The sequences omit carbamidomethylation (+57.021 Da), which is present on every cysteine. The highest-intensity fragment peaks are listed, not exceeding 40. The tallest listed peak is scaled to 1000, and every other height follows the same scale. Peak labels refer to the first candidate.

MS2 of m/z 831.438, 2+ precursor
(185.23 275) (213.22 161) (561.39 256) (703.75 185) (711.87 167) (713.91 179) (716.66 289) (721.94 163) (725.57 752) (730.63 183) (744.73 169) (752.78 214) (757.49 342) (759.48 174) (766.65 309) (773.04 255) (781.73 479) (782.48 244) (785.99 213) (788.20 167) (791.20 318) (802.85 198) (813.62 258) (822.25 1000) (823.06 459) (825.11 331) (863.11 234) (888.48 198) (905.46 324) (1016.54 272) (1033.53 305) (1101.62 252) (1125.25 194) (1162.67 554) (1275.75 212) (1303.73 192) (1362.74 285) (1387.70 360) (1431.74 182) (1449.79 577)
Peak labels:
  185.23 a2
  213.22 b2
  561.39 y5
  725.57 y13++
  757.49 b7
  759.48 y7-H2O
  773.04 y14-H2O++
  781.73 y14++
  822.25 p-H2O++
  888.48 y8-NH3
  905.46 y8
  1016.54 y9-NH3
  1033.53 y9
  1101.62 b10
  1162.67 y10
  1275.75 y11
  1362.74 y12
  1387.70 b13
  1431.74 y13-H2O
  1449.79 y13
Possible identities:
1. VISSIEQKTDGNDKK | 0.99
Modified residues: none | Elemental formula: C69H120N20O27 | Matched intensity: 61% | Cleavages seen: 9 of 14 | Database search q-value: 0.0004 | Protein match: 14-3-3 protein theta (YWHAQ, A0ABM5GIT4) | Location: 61-75 | Taxon: Pogona vitticeps

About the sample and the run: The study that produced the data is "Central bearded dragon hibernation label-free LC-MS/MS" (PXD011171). The sample was prepared from Pogona vitticeps. The digestion used trypsin. Run on Orbitrap Fusion Lumos. The fragment scans are low resolution (about ±0.5 m/z).